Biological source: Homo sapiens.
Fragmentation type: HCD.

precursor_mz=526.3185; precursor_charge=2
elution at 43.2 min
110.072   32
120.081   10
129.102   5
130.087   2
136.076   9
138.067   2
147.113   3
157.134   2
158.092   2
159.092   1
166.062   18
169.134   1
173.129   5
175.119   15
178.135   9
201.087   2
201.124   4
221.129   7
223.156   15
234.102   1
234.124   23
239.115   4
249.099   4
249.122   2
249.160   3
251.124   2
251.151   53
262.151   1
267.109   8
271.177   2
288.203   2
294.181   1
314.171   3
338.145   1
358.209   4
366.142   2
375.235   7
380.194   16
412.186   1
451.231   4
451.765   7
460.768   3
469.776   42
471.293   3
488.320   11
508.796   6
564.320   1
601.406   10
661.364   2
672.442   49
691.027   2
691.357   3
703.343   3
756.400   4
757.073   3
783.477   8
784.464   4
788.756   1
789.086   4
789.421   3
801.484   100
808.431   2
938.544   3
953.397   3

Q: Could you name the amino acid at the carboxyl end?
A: The residue is arginine (R).

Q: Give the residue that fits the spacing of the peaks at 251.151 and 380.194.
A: That is a gap of 129.043, so it matches glutamate (E) (residue mass 129.043).

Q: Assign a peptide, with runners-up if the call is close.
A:
* LHEAILSIR: firm, 99%

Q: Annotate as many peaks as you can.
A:
- y1, 175.119
- y2, 288.203
- y3, 375.235
- y4, 488.320
- y5, 601.406
- y6, 672.442
- y7, 801.484
- y8, 938.544
- y8++, 469.776
- b2, 251.151
- b3, 380.194
- b4, 451.231
- b5, 564.320
- y1-NH3, 158.092
- y2-NH3, 271.177
- y3-NH3, 358.209
- y4-NH3, 471.293
- y7-H2O, 783.477
- y7-NH3, 784.464
- y8-H2O++, 460.768
- a2, 223.156
- internal LS-CO, 173.129
- internal EA, 201.087
- internal LS, 201.124
- internal HE-CO, 239.115
- internal HE-H2O, 249.099
- internal HE, 267.109
- internal EAI, 314.171
- internal HEA, 338.145
- imm. H, 110.072

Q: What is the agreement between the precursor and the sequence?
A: The theoretical value, m/z 526.3166, yields a relative error of +3.7 ppm.

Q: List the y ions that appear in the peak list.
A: y1, y2, y3, y4, y5, y6, y7 and y8.

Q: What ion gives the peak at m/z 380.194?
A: Peak at m/z 380.194, assigned b3: the first 3 residues (LHE), charge 1+.